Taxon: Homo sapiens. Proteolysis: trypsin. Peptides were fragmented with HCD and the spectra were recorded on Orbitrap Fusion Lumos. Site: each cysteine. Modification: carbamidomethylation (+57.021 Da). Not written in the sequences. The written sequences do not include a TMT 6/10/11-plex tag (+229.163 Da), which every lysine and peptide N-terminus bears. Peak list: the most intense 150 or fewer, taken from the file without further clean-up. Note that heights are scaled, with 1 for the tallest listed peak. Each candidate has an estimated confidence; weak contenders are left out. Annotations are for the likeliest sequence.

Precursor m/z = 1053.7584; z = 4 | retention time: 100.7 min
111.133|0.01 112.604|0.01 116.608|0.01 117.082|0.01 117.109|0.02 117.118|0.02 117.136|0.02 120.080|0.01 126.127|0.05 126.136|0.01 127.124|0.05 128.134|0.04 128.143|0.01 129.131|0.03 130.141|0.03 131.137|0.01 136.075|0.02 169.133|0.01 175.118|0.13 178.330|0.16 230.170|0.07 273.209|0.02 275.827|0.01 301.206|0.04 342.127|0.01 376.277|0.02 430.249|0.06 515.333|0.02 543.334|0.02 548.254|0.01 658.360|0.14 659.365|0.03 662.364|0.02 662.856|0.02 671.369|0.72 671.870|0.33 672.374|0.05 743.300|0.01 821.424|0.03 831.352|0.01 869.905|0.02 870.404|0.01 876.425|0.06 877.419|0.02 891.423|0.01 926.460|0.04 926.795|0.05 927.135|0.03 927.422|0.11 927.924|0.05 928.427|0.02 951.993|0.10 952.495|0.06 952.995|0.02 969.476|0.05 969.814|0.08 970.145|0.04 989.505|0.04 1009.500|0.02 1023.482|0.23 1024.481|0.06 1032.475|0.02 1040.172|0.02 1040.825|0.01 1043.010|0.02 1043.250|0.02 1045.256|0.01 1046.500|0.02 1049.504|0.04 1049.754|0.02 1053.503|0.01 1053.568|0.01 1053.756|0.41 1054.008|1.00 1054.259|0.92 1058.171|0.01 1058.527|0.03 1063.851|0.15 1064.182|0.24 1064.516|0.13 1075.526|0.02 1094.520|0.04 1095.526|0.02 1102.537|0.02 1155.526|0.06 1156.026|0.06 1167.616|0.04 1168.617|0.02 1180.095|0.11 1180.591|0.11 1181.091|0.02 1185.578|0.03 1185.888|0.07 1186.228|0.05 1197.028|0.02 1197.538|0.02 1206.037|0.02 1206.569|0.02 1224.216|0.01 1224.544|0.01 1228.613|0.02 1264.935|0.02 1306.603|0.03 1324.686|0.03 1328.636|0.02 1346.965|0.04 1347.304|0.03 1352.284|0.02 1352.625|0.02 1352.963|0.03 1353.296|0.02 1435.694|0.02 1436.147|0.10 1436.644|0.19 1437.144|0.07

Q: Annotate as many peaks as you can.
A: 175.118 y1; 876.425 y8; 989.505 y9; 671.369 y12++; 951.993 y17++; 1009.500 y18++; 1180.095 y21++; 926.460 y24+++; 969.476 y25+++; 1040.172 y27+++; 1063.851 y28+++; 301.206 b1; 430.249 b2; 543.334 b3; 658.360 b4; 821.424 b5; 1023.482 b7; 1094.520 b8; 1306.603 b10; 869.905 b13++; 927.422 b14++; 1155.526 b18++; 1206.037 b19++; 1436.147 b23++; 662.364 y12-H2O++; 662.856 y12-NH3++; 1228.613 y22-H2O++; 273.209 a1; 515.333 a3; 1049.504 prec-NH3++++; 1053.756 prec++++; 342.127 int. PDE; 120.080 Imm-F; 136.075 Imm-Y; 230.170 intact tag; 126.127 reporter; 126.136 reporter; 127.124 reporter; 128.134 reporter; 128.143 reporter; 129.131 reporter; 130.141 reporter; 131.137 reporter; 659.365 b4 M+1; 671.870 y12++ M+1; 672.374 y12++ M+2; 870.404 b13++ M+1; 926.795 y24+++ M+1; 927.135 y24+++ M+2; 927.924 b14++ M+1; 928.427 b14++ M+2; 952.495 y17++ M+1; 952.995 y17++ M+2; 969.814 y25+++ M+1; 970.145 y25+++ M+2; 1024.481 b7 M+1; 1049.754 prec-NH3++++ M+1; 1054.008 prec++++ M+1; 1054.259 prec++++ M+2; 1064.182 y28+++ M+1; 1064.516 y28+++ M+2; 1095.526 b8 M+1; 1156.026 b18++ M+1; 1180.591 y21++ M+1; 1181.091 y21++ M+2; 1436.644 b23++ M+1; 1437.144 b23++ M+2

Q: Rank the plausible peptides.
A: AEIDYSDAPDEFRDPLMDTLMTDPVRLPSGTIMDR, 99%

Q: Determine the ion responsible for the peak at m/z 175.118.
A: The signal at m/z 175.118 corresponds to y1, namely the last residue (R), charge 1+.

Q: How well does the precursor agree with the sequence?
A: -0.4 ppm, based on a calculated m/z of 1053.7589.